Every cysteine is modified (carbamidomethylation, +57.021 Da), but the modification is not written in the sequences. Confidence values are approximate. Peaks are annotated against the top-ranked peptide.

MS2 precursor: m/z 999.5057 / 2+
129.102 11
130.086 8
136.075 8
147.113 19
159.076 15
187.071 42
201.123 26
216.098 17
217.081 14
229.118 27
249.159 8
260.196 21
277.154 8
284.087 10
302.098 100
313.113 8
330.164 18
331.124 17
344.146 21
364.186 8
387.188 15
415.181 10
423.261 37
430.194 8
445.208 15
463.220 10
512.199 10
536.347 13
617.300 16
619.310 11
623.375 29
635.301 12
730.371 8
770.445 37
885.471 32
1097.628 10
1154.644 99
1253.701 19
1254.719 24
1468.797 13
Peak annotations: 147.11 -> y1, 260.20 -> y2, 423.26 -> y3, 536.35 -> y4, 623.38 -> y5, 770.45 -> y6, 885.47 -> y7, 1097.63 -> y9, 1154.64 -> y10, 1253.70 -> y11, 1468.80 -> y13, 187.07 -> b2, 302.10 -> b3, 415.18 -> b4, 129.10 -> y1-H2O, 130.09 -> y1-NH3, 284.09 -> b3-H2O, 512.20 -> b5-H2O, 159.08 -> a2, 387.19 -> a4, 201.12 -> internal-SL, 216.10 -> internal-SQ, 229.12 -> internal-DL, 249.16 -> internal-LY-CO, 277.15 -> internal-LY, 313.11 -> internal-DSQ-H2O, 331.12 -> internal-DSQ, 344.15 -> internal-DLD, 364.19 -> internal-SLY, 430.19 -> internal-DSQV, 463.22 -> internal-IDFS, 136.08 -> imm. Y
Matches:
1) GEDLDSQVGVIDFSLYLK [0.50]
2) GEDLDSQVGVIDFSLYIK [0.50]
Measured neutral mass: 1996.997 Da

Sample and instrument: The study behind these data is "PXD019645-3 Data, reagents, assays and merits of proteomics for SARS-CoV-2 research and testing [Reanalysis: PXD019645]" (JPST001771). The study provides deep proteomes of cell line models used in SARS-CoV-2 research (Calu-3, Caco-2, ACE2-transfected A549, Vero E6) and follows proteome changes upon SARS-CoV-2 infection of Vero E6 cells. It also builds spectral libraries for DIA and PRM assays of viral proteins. For digestion, trypsin was used. MS used: Orbitrap Fusion Lumos.